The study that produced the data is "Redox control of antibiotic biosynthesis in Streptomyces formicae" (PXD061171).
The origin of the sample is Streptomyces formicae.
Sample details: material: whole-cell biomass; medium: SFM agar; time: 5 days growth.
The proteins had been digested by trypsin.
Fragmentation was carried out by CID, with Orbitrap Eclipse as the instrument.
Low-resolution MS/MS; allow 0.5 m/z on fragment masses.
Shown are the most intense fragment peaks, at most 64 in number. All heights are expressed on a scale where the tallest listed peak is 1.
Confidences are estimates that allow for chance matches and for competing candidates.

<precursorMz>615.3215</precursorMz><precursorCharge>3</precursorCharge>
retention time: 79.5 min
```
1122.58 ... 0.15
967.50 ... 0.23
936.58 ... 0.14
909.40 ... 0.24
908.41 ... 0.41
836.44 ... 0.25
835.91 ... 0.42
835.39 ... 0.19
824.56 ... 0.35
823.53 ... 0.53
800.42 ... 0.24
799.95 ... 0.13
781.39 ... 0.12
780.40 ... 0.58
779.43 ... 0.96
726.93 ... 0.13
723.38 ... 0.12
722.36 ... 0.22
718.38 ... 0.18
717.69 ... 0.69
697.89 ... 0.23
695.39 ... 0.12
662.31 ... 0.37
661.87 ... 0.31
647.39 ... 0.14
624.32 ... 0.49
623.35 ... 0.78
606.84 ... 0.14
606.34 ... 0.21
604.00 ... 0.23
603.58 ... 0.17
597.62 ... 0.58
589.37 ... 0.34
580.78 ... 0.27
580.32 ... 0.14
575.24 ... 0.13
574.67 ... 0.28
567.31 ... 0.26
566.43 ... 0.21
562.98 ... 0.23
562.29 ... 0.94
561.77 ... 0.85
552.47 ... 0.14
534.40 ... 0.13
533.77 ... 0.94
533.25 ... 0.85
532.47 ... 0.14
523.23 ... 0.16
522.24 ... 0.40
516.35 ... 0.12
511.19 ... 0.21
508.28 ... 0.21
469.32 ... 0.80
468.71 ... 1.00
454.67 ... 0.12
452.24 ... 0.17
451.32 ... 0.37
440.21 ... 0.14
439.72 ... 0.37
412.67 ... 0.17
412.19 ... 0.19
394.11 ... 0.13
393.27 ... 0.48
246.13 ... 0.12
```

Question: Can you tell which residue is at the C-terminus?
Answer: R (arginine).

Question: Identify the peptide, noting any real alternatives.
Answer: [TMTpro]-FGGEQLEGVTEFAR
Confidence: confident, 99%

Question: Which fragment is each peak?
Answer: y2+ 246.13, y3+ 393.27, y3+ isotope 394.11, y8++ 454.67, y9++ 511.19, y4+ 522.24, y4+ isotope 523.23, b7++ 533.77, b8++ 561.77, b3+ or y10-H2O++ 566.43, y10++ 575.24, y5-NH3+ 606.34, y5+ 623.35, b10++ 662.31, b4+ 695.39, y6+ 722.36, y6+ isotope 723.38, y7+ 779.43, y7+ isotope 780.40, b12++ 799.95, b5+ 823.53, b5+ isotope 824.56, b13++ 835.91, y8+ 908.41, y8+ isotope 909.40, b6+ 936.58, b8+ 1122.58

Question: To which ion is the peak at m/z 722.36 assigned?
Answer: The peak at m/z 722.36 comes from y6+, that is, the last 6 residues (VTEFAR), charge 1+.

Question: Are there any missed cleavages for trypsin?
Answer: No, none.